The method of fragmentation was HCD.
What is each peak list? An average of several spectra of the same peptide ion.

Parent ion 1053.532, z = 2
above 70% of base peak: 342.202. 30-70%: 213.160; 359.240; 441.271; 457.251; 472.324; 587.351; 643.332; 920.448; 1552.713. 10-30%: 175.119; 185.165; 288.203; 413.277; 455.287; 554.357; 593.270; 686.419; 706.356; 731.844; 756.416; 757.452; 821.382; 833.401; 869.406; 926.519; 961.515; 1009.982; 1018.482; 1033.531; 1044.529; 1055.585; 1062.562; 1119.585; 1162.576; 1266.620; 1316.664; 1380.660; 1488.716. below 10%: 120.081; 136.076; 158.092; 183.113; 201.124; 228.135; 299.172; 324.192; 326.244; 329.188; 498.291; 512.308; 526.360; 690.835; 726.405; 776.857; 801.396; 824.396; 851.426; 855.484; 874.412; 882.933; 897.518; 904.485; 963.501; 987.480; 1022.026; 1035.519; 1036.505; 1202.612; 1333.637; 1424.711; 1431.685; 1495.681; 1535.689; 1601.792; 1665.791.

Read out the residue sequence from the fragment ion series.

Neutral mass 2105.049 Da (precursor m/z 1053.532, 2+).

y series, read from the C-terminus, beginning at water plus a proton (19.018):
y1 175.119: +156.101 = R
y2 288.203: +113.084 = L/I
y3 359.240: +71.037 = A
y4 472.324: +113.084 = L/I
y5 587.351: +115.027 = D
y6 686.419: +99.068 = V
y7 757.452: +71.033 = A
y8 904.485: +147.033 = M(+15.99)
y9 961.515: +57.030 = G
y10 1062.562: +101.047 = T
y11 1119.585: +57.023 = G
y12 1266.620: +147.035 = M(+15.99)
y13 1380.660: +114.040 = N
y14 1495.681: +115.021 = D
y15 1552.713: +57.032 = G
y16 1665.791: +113.078 = L/I
From the final y ion to the whole peptide (MH+): 440.27 = an unassigned stretch

We read the b series from the N-terminus, starting from a proton (1.007):
b2 213.160: +212.153 = possibly L/I + V
b3 342.202: +129.042 = E
b4 441.271: +99.069 = V
b5 554.357: +113.086 = L/I
b7 726.405: +172.048 = possibly D + G
b9 987.480: +261.075 = possibly M(+15.99) + N

These steps get as far as [gap 212.153]EVLGDNM[+15.9949]GTGM[+15.9949]AVDLALR, leaving the gaps open. Any L could be I.

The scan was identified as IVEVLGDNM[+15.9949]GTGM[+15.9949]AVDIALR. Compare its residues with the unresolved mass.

IV weighs 212.152, for the gap of 212.153.
The peptide's calculated mass is 2105.050 Da.

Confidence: very high
Explained peaks: 158.092 = y1-NH3 | 175.119 = y1 | 185.165 = a2 | 213.160 = b2 | 288.203 = y2 | 324.192 = b3-H2O | 342.202 = b3 | 359.240 = y3 | 413.277 = a4 | 441.271 = b4 | 472.324 = y4 | 526.360 = a5 | 554.357 = b5 | 587.351 = y5 | 686.419 = y6 | 690.835 = y13²⁺ | 726.405 = b7 | 757.452 = y7 | 776.857 = y15²⁺ | 801.396 = y16-CH4SO²⁺ | 824.396 = y16-H2O²⁺ | 833.401 = y16²⁺ | 882.933 = y17²⁺ | 897.518 = y9-CH4SO | 904.485 = y8 | 961.515 = y9 | 987.480 = b9 | 1055.585 = y11-CH4SO | 1062.562 = y10 | 1119.585 = y11 | 1202.612 = y12-CH4SO | 1266.620 = y12 | 1316.664 = y13-CH4SO | 1380.660 = y13 | 1431.685 = y14-CH4SO | 1488.716 = y15-CH4SO | 1495.681 = y14 | 1535.689 = y15-NH3 | 1552.713 = y15 | 1601.792 = y16-CH4SO | 1665.791 = y16